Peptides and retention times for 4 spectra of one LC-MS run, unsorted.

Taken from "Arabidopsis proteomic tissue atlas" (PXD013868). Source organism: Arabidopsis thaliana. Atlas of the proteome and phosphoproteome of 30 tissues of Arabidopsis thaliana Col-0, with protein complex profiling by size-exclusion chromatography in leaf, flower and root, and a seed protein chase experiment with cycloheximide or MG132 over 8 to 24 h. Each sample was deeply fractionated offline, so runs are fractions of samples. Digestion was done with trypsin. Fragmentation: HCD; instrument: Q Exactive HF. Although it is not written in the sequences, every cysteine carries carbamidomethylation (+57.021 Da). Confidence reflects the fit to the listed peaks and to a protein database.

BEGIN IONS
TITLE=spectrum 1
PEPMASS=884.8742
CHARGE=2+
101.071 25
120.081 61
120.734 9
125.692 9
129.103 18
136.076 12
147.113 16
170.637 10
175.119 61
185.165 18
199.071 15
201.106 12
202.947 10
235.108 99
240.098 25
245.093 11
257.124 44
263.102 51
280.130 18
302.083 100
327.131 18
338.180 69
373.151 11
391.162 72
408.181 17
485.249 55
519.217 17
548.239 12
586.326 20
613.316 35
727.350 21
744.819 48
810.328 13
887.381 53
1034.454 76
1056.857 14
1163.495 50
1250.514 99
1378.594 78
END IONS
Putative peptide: N[Deamidated]FQQSEFCNQFYR, confident, 98%
Matched peaks: y1 (175.119); y2 (338.180); y3 (485.249); y4 (613.316); y5 (727.350); y6 (887.381); y7 (1034.454); y8 (1163.495); y9 (1250.514); y10 (1378.594); b2 (263.102); b3 (391.162); b4 (519.217); y11-H2O++ (744.819); b2-H2O (245.093); b3-H2O (373.151); a2 (235.108); internal QQ (257.124); Imm-Q (101.071); Imm-F (120.081); Imm-Y (136.076)
Recorded at 79.1 min

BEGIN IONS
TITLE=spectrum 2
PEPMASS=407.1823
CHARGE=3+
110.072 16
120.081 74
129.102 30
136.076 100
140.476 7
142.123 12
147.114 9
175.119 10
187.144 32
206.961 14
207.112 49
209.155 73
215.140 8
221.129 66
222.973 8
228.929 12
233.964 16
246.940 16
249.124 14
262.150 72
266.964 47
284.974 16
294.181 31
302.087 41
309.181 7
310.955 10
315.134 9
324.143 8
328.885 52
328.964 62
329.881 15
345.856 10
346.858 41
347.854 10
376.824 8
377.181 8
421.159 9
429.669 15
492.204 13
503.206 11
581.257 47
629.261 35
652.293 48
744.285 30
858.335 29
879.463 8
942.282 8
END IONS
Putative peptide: ITFNN[Deamidated]HDDSR, fairly confident, 95%; alternatively ITFN[Deamidated]NHDDSR, doubtful, 5%
Matched peaks for the leading candidate: y1 (175.119); y2 (262.150); y3 (377.181); y4 (492.204); y5 (629.261); y5++ (315.134); y6 (744.285); y7 (858.335); y7++ (429.669); y8++ (503.206); b2 (215.140); y7-NH3++ (421.159); a2 (187.144); Imm-H (110.072); Imm-F (120.081)
Recorded at 30.2 min

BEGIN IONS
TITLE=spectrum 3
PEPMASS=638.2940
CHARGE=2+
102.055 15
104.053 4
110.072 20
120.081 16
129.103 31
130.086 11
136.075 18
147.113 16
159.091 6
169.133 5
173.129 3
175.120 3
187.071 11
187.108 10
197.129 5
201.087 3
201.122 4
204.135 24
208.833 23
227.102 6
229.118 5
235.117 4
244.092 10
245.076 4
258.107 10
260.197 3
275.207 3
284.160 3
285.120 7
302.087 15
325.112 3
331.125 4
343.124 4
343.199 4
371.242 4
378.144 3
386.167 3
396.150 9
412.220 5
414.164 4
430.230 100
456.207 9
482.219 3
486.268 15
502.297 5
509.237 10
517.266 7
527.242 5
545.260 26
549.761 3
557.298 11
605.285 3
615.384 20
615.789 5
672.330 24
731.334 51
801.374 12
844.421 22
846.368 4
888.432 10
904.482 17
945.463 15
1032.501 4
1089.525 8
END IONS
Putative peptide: AN[Deamidated]GSTIWDPEGK, confident, 98%
Matched peaks: y1 (147.113); y2 (204.135); y4 (430.230); y7 (844.421); y8 (945.463); y9 (1032.501); y10 (1089.525); b2 (187.071); b3 (244.092); b4 (331.125); b6 (545.260); b7 (731.334); b8 (846.368); y1-H2O (129.103); y1-NH3 (130.086); y2-NH3 (187.108); y4-H2O (412.220); b5-H2O (414.164); b6-H2O (527.242); a6 (517.266); internal PE (227.102); Imm-E (102.055); Imm-W (159.091)
Recorded at 63.9 min

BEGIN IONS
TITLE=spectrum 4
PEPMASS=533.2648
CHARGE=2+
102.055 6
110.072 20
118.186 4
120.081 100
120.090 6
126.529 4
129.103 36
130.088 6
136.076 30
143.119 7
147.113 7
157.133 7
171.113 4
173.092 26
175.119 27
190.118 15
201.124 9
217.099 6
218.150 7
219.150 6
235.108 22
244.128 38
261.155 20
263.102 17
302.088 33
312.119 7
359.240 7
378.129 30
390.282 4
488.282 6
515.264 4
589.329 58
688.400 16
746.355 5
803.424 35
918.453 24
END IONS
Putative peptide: FDDVTEIAR, confident, 99%
Matched peaks: y1 (175.119); y3 (359.240); y4 (488.282); y5 (589.329); y6 (688.400); y7 (803.424); y8 (918.453); b2 (263.102); b3 (378.129); a2 (235.108); internal VT (201.124); Imm-E (102.055); Imm-F (120.081)
Recorded at 56.8 min